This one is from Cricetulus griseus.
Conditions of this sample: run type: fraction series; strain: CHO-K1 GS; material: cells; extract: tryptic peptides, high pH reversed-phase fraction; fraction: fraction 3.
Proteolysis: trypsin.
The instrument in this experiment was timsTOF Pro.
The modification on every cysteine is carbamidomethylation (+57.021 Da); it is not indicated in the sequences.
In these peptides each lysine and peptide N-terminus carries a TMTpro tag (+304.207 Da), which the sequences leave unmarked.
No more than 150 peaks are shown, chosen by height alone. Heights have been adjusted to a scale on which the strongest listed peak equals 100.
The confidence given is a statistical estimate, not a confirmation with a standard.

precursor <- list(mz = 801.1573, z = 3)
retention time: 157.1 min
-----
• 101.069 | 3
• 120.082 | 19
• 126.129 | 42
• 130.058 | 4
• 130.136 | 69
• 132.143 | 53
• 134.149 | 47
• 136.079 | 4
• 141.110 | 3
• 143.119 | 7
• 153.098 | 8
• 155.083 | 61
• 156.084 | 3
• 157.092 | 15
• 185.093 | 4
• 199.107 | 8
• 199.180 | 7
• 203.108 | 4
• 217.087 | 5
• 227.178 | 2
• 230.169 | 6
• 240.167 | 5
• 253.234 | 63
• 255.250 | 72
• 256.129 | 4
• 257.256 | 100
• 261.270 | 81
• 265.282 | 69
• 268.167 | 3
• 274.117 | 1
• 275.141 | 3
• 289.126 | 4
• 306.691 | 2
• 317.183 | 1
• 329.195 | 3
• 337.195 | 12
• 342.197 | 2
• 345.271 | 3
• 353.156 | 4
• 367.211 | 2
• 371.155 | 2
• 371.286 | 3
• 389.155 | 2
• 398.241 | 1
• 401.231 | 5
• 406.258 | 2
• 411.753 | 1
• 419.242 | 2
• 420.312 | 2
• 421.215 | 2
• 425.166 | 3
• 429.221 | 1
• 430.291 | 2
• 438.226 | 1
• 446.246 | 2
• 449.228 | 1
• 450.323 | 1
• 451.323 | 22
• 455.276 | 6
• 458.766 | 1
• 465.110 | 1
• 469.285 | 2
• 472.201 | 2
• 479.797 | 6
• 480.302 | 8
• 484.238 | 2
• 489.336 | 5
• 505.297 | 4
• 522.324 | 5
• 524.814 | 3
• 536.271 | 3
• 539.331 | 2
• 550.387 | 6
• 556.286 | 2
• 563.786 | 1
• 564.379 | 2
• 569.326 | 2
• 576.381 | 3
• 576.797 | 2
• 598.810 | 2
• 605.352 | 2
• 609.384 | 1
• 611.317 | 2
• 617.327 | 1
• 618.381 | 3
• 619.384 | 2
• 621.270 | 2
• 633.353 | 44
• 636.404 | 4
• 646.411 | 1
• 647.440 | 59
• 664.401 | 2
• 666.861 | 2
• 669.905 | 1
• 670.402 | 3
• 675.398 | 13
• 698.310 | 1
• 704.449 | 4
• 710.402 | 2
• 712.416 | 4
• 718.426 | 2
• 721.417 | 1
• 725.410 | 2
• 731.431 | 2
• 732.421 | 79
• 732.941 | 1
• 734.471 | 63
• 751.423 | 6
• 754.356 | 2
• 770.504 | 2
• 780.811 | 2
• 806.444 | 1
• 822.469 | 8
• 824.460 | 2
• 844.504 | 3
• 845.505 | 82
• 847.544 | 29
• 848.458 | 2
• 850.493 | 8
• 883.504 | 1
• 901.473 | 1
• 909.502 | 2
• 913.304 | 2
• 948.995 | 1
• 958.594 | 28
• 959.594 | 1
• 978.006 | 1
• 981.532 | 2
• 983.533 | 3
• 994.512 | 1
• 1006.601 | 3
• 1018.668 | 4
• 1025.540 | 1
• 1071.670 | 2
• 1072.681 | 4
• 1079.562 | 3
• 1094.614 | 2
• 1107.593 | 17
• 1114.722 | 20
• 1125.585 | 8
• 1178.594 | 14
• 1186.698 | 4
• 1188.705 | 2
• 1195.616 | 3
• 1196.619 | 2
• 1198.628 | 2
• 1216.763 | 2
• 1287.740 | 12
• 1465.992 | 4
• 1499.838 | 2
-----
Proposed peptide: EAQVILLDTPGIISPVK
Confidence: 99%
Other candidates: none
Mods: only the fixed ones
Formula: C98[13C]14H191N21[15N]4O31
Theoretical neutral mass: 2400.4489 Da
Mass error: +0.5 ppm
Backbone bonds with an ion: 12 of 16
What each peak is: 845.505 is b5, 732.421 is b4, 130.136 is reporter, 734.471 is y4, 647.440 is y3, 132.143 is reporter, 134.149 is reporter, 633.353 is b3, 126.129 is reporter, 958.594 is b6, 451.323 is y1, 1114.722 is y8, 1287.740 is b9, 550.387 is y2, 1186.698 is b8, 505.297 is b2, 256.129 is internal-TPG, 268.167 is internal-PGI, 605.352 is a3, 406.258 is a1, 1071.670 is b7, 371.155 is internal-DTPG, 959.594 is b6 isotope
Further peaks fit a co-eluting peptide: IAEGFSDTALIMVDNAK, 3+, precursor 801.77. Ions: 489.336 is b2, 618.381 is b3, 636.404 is y3, 675.398 is b4, 751.423 is y4, 822.469 is b5, 850.493 is y5, 909.502 is b6, 981.532 is y6, 1094.614 is y7